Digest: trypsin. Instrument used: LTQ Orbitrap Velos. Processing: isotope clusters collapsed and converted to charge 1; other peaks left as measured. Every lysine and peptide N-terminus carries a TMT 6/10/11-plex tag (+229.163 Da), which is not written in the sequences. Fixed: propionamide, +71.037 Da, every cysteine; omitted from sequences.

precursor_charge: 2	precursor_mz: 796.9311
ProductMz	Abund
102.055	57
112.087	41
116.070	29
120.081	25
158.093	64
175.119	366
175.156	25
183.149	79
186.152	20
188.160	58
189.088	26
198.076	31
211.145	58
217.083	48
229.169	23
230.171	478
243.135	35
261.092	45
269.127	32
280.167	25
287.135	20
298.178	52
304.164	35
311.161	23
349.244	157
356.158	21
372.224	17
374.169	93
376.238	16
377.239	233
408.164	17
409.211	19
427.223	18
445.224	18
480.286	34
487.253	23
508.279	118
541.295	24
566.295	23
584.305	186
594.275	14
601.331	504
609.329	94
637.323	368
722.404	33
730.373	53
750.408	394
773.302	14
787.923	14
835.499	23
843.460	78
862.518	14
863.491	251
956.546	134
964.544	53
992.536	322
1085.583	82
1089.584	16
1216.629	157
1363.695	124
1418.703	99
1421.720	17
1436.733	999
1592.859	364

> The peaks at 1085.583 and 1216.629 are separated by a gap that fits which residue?
Taking the difference yields 131.046, in agreement with methionine (M), residue mass 131.040.

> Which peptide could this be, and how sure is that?
FMELLEPLSER
Posterior probability: 99%

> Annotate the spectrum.
102.06	imm(E)
112.09	imm(R-NH3)
120.08	imm(F)
158.09	y1-NH3
175.12	y1
183.15	int. PL-CO
189.09	int. SE-CO
211.15	int. PL
217.08	int. SE
230.17	intact tag
243.14	int. EL
261.09	int. ME
280.17	int. PLS-H2O
287.14	y2-NH3
298.18	int. PLS
304.16	y2
349.24	a1
374.17	y3-NH3
377.24	b1
427.22	int. EPLS
480.29	a2
487.25	y4-NH3
508.28	b2
584.31	y5-NH3
601.33	y5
609.33	a3
637.32	b3
730.37	y6
750.41	b4
787.92	prec-H2O++
835.50	a5
843.46	y7
863.49	b5
956.55	y8
964.54	a6
992.54	b6
1085.58	y9
1089.58	b7
1216.63	y10
1592.86	prec